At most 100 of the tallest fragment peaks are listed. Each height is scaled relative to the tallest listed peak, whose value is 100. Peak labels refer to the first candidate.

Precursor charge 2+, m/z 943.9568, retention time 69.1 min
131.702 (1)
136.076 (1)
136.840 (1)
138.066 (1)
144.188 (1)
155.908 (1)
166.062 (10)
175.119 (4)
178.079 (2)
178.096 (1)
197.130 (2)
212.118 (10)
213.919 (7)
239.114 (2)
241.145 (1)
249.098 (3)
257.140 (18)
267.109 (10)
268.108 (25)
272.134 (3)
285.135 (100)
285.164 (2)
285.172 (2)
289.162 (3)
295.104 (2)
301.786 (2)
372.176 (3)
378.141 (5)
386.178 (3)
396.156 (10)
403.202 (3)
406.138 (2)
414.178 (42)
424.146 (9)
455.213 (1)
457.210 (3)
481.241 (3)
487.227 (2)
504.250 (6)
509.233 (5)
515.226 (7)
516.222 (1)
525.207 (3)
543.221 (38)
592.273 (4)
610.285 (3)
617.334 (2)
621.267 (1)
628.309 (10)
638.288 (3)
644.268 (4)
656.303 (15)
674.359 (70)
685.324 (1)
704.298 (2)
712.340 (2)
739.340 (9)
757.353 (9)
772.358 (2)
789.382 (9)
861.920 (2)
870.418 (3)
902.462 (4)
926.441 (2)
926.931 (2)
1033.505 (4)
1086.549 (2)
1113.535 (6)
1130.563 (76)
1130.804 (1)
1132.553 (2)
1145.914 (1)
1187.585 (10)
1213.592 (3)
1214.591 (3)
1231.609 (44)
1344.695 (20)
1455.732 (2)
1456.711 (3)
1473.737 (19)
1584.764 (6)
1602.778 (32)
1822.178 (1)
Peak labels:
175.119	y1 +R
289.162	y2 +N
403.202	y3 +N
504.250	y4 +T
617.334	y5 +I
674.359	y6 +G
789.382	y7 +D
902.462	y8 +L
1033.505	y9 +M
1130.563	y10 +P
1231.609	y11 +T
1344.695	y12 +I
1473.737	y13 +E
1602.778	y14 +E
870.418	y15++ +H
285.135	b2 +FH
414.178	b3 +E
543.221	b4 +E
656.303	b5 +I
757.353	b6 +T
272.134	y2-NH3
487.227	y4-NH3
772.358	y7-NH3
1113.535	y10-NH3
1213.592	y11-H2O
1214.591	y11-NH3
1455.732	y13-H2O
1456.711	y13-NH3
1584.764	y14-H2O
525.207	b4-H2O
638.288	b5-H2O
739.340	b6-H2O
257.140	a2
386.178	a3
515.226	a4
628.309	a5
239.114	int HE-CO
249.098	int HE-H2O
267.109	int HE
372.176	int EEI
457.210	int PMLD
509.233	int HEEI
Best hit: FHEEITPMLDGITNNR
Assignment confidence: near certain, 99%
Could also be: nothing close
Theoretical neutral mass: 1885.8992 Da
Mass error: -0.1 ppm
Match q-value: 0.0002
Residues the ladder does not order: none

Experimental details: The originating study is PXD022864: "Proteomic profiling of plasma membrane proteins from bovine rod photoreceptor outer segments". Species in the dataset: Bos taurus and Mus musculus. Sample details: material: retina serial section; section number: 2. Enzyme used for proteolysis: trypsin. Fragment spectra were generated by HCD and measured on Q Exactive HF.